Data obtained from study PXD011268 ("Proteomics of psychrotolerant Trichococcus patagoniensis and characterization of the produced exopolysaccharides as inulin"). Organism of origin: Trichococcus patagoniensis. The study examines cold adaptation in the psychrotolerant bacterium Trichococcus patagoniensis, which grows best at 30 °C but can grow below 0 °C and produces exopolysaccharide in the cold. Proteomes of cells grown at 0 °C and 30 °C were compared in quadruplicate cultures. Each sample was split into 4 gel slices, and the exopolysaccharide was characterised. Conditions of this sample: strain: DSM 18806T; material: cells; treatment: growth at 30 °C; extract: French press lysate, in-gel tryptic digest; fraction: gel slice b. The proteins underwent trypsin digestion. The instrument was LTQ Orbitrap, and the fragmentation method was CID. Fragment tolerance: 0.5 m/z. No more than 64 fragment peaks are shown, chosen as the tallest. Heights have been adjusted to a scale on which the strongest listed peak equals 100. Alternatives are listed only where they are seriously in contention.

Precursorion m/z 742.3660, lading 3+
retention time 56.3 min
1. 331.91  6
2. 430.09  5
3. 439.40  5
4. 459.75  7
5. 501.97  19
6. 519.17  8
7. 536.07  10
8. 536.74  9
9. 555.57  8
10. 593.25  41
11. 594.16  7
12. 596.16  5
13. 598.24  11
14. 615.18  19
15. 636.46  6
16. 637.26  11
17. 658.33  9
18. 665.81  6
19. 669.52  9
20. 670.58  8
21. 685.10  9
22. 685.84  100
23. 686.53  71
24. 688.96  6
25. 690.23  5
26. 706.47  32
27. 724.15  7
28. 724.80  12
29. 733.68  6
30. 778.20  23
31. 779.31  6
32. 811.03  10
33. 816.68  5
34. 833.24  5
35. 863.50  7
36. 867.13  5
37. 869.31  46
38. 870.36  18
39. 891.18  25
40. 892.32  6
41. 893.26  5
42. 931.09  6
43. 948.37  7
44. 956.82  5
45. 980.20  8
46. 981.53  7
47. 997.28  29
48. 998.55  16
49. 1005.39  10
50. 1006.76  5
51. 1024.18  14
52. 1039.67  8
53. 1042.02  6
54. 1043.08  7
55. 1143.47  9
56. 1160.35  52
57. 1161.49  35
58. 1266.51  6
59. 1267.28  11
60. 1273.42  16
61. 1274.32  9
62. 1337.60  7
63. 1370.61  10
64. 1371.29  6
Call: AAADYLDIPLYQYLGGFNAK + a sodium ion in place of a proton (+21.982 Da) (site open) (fairly confident, 90%)
From protein: Enolase (eno, A0A2T5IN80)
Residues: 121-140
Fragment assignments: 331.91: y3 | 519.17: y5-17 | 536.07: y5 | 593.25: y6 | 594.16: y6 isotope | 615.18: b11^2 | 637.26: y11^2 | 685.84: y12^2 | 706.47: y7 | 724.15: b7-18 | 811.03: y14^2 | 816.68: b14^2 | 869.31: y8 | 870.36: y8 isotope | 997.28: y9 | 1042.02: y18^2 | 1143.47: y10-17 | 1160.35: y10 | 1161.49: y10 isotope | 1273.42: y11 | 1274.32: y11 isotope | 1370.61: y12